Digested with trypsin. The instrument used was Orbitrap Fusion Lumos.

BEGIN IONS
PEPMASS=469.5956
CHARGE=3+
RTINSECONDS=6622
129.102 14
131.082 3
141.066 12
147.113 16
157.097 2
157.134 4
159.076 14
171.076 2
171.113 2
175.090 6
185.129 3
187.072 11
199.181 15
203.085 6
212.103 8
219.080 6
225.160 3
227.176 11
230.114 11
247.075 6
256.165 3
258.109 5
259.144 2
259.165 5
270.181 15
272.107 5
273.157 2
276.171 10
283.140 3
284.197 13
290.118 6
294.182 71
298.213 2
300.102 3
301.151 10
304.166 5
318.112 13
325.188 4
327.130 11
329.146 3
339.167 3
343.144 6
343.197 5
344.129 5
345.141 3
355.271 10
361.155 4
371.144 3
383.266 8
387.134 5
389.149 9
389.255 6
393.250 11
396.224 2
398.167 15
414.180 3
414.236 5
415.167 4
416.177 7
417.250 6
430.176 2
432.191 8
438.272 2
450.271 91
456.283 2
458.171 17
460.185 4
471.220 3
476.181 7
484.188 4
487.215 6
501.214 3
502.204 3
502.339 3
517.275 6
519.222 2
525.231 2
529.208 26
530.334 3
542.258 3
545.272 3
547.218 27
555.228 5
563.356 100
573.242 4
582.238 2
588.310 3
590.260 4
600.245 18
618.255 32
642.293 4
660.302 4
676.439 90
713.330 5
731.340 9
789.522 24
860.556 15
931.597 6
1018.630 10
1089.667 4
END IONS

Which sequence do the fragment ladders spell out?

The uncharged mass of the precursor at m/z 469.5956 (3+) is 1405.765 Da.

y ladder (C-terminus first), start = water + proton (19.018):
y1 147.113: +128.095 = K
y2 294.182: +147.069 = F
y3 393.250: +99.068 = V
y4 450.271: +57.021 = G
y5 563.356: +113.085 = L/I
y6 676.439: +113.083 = L/I
y7 789.522: +113.083 = L/I
y8 860.556: +71.034 = A
y9 931.597: +71.041 = A
y10 1018.630: +87.033 = S
y11 1089.667: +71.037 = A
The last y ion falls 317.11 short of MH+, which corresponds to a gap that fits M + W (order open)

The b-ion series, read from the N-terminus, with a start of 1.007 (one proton):
b(n) 187.072: +186.065 = a gap that fits W, or A + D, or E + G (order open)
b(n) 318.112: +131.040 = M
b(n) 389.149: +71.037 = A
b(n) 476.181: +87.032 = S
b(n) 547.218: +71.037 = A
b(n) 618.255: +71.037 = A
b(n) 731.340: +113.085 = L/I

Together the steps give <gap 186.065>MASAALLLGVFK, with each open stretch written as its mass. L is written for L/I.

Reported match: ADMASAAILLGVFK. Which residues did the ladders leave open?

AD accounts for the 186.065 gap (calc. 186.064).
Its calculated mass is 1405.764 Da, and the precursor gives 1405.765.

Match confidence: very strong, 99%
Fragment assignments:
m/z 147.113: y1
m/z 294.182: y2
m/z 393.250: y3
m/z 450.271: y4
m/z 563.356: y5
m/z 676.439: y6
m/z 789.522: y7
m/z 860.556: y8
m/z 931.597: y9
m/z 1018.630: y10
m/z 1089.667: y11
m/z 187.072: b2
m/z 318.112: b3
m/z 389.149: b4
m/z 476.181: b5
m/z 547.218: b6
m/z 618.255: b7
m/z 731.340: b8
m/z 129.102: y1-H2O
m/z 276.171: y2-H2O
m/z 300.102: b3-H2O
m/z 458.171: b5-H2O
m/z 529.208: b6-H2O
m/z 600.245: b7-H2O
m/z 713.330: b8-H2O
m/z 159.076: a2
m/z 290.118: a3
m/z 361.155: a4
m/z 519.222: a6
m/z 590.260: a7
m/z 157.097: internal-GV
m/z 157.134: internal-AI-CO
m/z 171.113: internal-LG
m/z 175.090: internal-MA-CO
m/z 185.129: internal-AI
m/z 199.181: internal-IL-CO
m/z 203.085: internal-MA
m/z 212.103: internal-ASA-H2O
m/z 219.080: internal-DM-CO
m/z 227.176: internal-IL
m/z 230.114: internal-ASA
m/z 247.075: internal-DM
m/z 256.165: internal-AAI
m/z 270.181: internal-LGV
m/z 284.197: internal-LLG
m/z 298.213: internal-AIL
m/z 301.151: internal-ASAA
m/z 304.166: internal-GVF
m/z 343.197: internal-SAAI
m/z 383.266: internal-LLGV
m/z 417.250: internal-LGVF